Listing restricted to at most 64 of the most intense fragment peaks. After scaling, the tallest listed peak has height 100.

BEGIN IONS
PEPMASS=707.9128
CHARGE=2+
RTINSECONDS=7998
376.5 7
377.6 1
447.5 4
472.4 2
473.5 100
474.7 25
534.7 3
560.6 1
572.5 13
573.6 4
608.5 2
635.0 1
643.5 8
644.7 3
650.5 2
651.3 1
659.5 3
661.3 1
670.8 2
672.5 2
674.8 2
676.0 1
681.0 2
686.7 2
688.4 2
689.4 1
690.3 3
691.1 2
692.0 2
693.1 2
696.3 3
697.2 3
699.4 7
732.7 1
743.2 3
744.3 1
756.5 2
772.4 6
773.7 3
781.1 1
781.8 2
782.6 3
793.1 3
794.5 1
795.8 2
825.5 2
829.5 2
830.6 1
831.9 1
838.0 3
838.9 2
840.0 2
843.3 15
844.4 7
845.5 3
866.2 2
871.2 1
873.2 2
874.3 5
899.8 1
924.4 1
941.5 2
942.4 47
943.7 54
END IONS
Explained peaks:
  376.5 y1
  473.5 y2
  572.5 y3
  643.5 y4
  659.5 b6
  772.4 b7
  843.3 b8
  942.4 b9
  377.6 y1 iso1
  474.7 y2 iso1
  573.6 y3 iso1
  644.7 y4 iso1
  844.4 b8 iso1
Potential peptides: {"AVIEDMLAVPK(+229.16)": 0.98}
PTMs: a TMT 6/10/11-plex tag on K11 | Formula: C61[13C]4H112N13[15N]O18S | Precursor error: +0.4 ppm | Matched intensity: 60% | Bonds covered: 5 of 10 | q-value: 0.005 | Species: Mus musculus | Observed mass: 1413.811 Da

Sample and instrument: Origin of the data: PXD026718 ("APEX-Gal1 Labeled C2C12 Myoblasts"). Derived from Mus musculus. The enzyme used for digestion was trypsin. Acquisition details: instrument Orbitrap Fusion, fragmentation CID. Fragment m/z values are accurate only to about 0.5.